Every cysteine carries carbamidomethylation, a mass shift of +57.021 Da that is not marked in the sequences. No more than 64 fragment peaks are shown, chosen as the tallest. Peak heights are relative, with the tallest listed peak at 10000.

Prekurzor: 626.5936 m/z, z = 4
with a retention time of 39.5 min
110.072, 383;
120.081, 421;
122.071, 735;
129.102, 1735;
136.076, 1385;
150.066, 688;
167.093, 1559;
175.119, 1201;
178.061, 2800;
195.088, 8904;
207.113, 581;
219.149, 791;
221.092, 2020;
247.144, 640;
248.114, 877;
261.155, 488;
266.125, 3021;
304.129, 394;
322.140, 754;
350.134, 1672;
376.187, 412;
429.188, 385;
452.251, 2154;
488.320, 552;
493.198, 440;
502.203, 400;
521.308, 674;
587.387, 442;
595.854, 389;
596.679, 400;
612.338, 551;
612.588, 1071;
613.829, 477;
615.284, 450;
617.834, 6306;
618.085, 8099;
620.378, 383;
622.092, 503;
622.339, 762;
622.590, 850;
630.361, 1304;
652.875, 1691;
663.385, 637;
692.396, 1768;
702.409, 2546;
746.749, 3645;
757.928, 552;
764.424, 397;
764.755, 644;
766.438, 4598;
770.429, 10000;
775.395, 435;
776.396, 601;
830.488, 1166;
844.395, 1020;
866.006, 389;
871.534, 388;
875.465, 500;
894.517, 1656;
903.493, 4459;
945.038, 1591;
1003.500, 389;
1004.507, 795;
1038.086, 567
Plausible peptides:
1. GHAYSVTGAKQVNYRGQVVSLIR [confident]
Mass error: -0.1 ppm | Share of listed intensity explained: 59% | Bond coverage: 17 of 22
Peaks accounted for: y1 175.119, y4 488.320, y5 587.387, y8 871.534, y10 2+ 595.854, y11 2+ 652.875, y12 2+ 702.409, y13 2+ 766.438, y14 2+ 830.488, y15 2+ 866.006, y16 2+ 894.517, y16 3+ 596.679, y17 2+ 945.038, y17 3+ 630.361, y18 3+ 663.385, y19 2+ 1038.086, y19 3+ 692.396, y20 3+ 746.749, y21 3+ 770.429, y22 4+ 612.338, b2 195.088, b3 266.125, b4 429.188, b6 615.284, b9 844.395, y13-NH3 2+ 757.928, b3-H2O 248.114, a2 167.093, prec-H2O 4+ 622.092, prec-NH3 4+ 622.339, internal AYS-H2O 304.129, internal AYS 322.140, Imm-H 110.072, Imm-Y 136.076, y22 4+ isotope 612.588, prec-NH3 4+ isotope 622.590

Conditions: The sample originates from Homo sapiens. The digestion used trypsin. Precursors were fragmented using HCD.